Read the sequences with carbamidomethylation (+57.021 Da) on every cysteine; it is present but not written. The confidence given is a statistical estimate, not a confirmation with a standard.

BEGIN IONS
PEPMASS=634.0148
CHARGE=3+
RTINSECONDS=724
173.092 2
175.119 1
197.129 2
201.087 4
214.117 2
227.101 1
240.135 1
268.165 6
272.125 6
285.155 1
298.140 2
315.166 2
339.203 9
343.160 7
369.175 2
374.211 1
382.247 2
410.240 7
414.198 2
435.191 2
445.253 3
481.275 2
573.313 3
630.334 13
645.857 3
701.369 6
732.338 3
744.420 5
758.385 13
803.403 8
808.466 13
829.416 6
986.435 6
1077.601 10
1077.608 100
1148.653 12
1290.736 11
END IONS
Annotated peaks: 808.47 is y7, 1077.61 is y10 +PAT, 1148.65 is y11 +A, 1290.74 is y13 +AA, 645.86 is y13^2+, 201.09 is b2 +AE, 272.13 is b3 +A, 343.16 is b4 +A, 414.20 is b5 +A, 173.09 is a2, 315.17 is a4, 197.13 is int. PV, 214.12 is int. AAA, 240.14 is int. AAP, 268.17 is int. APV, 339.20 is int. AAPV, 410.24 is int. PVAAA
Suggested sequence: AEAAAPVAAAPATPHAEVKK (90%)
Modifications: none
Molecular formula: C84H138N24O26
Error: +0.6 ppm
Share of listed intensity explained: 68%
Bond coverage: 8 of 19
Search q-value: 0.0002
Observed mass: 1899.023 Da
Residues whose order the peaks leave open: A1-E2, P6-V7, P11-T13, P14-K20

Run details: The sample was taken from Chlamydomonas reinhardtii. Sample details: material: cells, membrane-enriched pellet; treatment: UV-B; time: 16 h; medium: High Salt Medium. The protein sample was treated with trypsin for digestion. MS used: Q Exactive HF.